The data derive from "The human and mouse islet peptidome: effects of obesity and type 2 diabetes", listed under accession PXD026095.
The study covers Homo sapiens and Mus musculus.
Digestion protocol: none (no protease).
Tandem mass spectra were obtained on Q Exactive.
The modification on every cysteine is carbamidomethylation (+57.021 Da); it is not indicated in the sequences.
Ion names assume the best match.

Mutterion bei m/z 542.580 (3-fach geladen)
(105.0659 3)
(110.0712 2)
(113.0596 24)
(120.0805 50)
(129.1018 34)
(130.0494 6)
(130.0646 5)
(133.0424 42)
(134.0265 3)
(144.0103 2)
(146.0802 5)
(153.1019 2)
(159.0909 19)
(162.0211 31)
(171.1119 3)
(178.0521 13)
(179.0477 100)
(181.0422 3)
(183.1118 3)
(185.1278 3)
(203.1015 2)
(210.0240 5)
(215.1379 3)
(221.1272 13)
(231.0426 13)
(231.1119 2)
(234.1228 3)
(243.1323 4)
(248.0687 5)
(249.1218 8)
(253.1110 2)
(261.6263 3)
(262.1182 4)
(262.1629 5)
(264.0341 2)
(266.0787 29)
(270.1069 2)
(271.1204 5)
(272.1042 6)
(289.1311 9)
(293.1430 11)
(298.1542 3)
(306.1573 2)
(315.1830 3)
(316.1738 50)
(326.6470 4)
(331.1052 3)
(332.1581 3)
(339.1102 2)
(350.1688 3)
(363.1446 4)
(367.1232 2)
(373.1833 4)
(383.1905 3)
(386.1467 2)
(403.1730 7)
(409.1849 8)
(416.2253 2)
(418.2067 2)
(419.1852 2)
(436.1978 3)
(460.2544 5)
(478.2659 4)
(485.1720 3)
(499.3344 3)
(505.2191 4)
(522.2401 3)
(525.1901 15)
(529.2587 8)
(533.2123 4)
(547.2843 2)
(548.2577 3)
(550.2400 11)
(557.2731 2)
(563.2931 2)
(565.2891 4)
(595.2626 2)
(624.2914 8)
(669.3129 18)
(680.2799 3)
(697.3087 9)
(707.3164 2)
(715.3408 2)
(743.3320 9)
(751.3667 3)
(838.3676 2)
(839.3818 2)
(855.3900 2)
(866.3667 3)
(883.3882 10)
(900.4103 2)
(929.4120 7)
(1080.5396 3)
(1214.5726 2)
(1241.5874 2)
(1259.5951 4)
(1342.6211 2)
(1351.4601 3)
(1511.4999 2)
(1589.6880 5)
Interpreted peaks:
mz,ion
179.0477,y(1)
266.0787,y(2)
367.1232,y(3)
743.3320,y(6)
929.4120,y(7)
289.1311,b(2)
403.1730,b(3)
550.2400,b(4)
697.3087,b(5)
883.3882,b(6)
1259.5951,b(9)
248.0687,y(2)-H2O
271.1204,b(2)-H2O
272.1042,b(2)-NH3
386.1467,b(3)-NH3
533.2123,b(4)-NH3
680.2799,b(5)-NH3
866.3667,b(6)-NH3
548.2577,b(8)-NH3 2+
1241.5874,b(9)-H2O
1342.6211,b(10)-H2O
715.3408,b(11)-H2O 2+
133.0424,a(1)
522.2401,a(4)
669.3129,a(5)
855.3900,a(6)
221.1272,int(TF-CO)
231.1119,int(TF-H2O)
234.1228,int(NF-CO)
249.1218,int(TF)
262.1182,int(NF)
315.1830,int(WK)
332.1581,int(TFT-H2O)
350.1688,int(TFT)
409.1849,int(NFF)
416.2253,int(WKT)
478.2659,int(KTFT)
563.2931,int(FWKT)
595.2626,int(NFFW)
120.0805,imm F
159.0909,imm W
Possible sequences: {"CKNFFWKTFTSC": "99%"}
Modifications: only the fixed ones
Calculated monoisotopic mass: 1624.7167 Da
Intensity explained: 54%
Bond coverage: 8 of 11
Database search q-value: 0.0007
Measured neutral mass: 1624.718 Da
Order not fixed by the main ion series: C1-K2, K7-F9